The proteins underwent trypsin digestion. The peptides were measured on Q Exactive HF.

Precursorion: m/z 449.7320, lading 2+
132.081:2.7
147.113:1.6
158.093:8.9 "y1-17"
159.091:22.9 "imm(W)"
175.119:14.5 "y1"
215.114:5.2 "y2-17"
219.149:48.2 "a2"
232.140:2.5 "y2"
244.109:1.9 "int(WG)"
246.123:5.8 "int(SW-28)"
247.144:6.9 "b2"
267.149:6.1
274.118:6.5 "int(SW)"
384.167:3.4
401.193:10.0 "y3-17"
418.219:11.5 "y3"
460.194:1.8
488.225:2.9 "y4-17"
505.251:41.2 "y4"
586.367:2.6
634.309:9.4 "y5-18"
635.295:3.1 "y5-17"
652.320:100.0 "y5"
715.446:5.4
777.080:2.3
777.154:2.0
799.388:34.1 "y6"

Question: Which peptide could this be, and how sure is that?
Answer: VFFSWGR (confident, 99%)

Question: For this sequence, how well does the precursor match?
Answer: Calculated m/z: 449.7321; error: -0.3 ppm.